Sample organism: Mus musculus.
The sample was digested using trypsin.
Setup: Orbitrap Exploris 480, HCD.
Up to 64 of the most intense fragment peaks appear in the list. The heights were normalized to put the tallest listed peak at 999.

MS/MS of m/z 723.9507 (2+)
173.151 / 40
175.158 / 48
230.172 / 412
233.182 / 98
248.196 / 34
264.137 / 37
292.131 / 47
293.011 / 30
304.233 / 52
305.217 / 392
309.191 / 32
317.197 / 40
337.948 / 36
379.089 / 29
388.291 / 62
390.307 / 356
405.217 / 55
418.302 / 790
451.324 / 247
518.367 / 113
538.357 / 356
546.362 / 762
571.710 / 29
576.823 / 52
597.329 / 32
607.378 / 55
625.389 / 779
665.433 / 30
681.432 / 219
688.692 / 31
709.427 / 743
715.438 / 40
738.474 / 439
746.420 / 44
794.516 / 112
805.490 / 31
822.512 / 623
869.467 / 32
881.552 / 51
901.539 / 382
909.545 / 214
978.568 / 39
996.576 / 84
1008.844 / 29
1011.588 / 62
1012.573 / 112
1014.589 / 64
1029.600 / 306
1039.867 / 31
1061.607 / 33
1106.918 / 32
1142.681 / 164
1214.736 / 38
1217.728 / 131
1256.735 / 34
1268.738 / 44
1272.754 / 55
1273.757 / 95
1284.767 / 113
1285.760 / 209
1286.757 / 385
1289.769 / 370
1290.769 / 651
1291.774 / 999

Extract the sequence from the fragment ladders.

Given a precursor m/z of 723.9507 and a charge of 2+, the neutral mass equals 1445.887 Da.

Starting from water plus a proton (19.018), the y series reads from the C-terminus:
y1 451.324: +432.306 = K(+304.21)
y2 538.357: +87.033 = S
y3 625.389: +87.032 = S
y4 738.474: +113.085 = L/I
y5 901.539: +163.065 = Y
y6 1029.600: +128.061 = Q
From the last y ion to the intact peptide (MH+): 417.29 = L/I with the terminal +304.21

b ions, from the N-terminus, starting at a proton (1.007):
b1 418.302: +417.295 = L/I with the terminal +304.21
b2 546.362: +128.060 = Q
b3 709.427: +163.065 = Y
b4 822.512: +113.085 = L/I
b5 909.545: +87.033 = S
b6 996.576: +87.031 = S
From: last b ion; to: whole peptide (MH+ - H2O); difference: 432.31 = K(+304.21)

The peptide assignment is (tmtpro)-LQYLSSK(tmtpro), for which the calculated mass is 1445.874 Da. The masses do not tell L from I, so that choice is not read from the ladders.

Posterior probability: 0.99
Ion assignments:
mz,ion
264.137,int QY-CO
292.131,int QY
305.217,tag ion
390.307,a1
405.217,int QYL
418.302,b1
451.324,y1
518.367,a2
538.357,y2
546.362,b2
607.378,y3-H2O
625.389,y3
681.432,a3
709.427,b3
715.438,prec-NH3^2
738.474,y4
794.516,a4
805.490,b4-NH3
822.512,b4
881.552,a5
901.539,y5
909.545,b5
978.568,b6-H2O
996.576,b6
1011.588,y6-H2O
1012.573,y6-NH3
1029.600,y6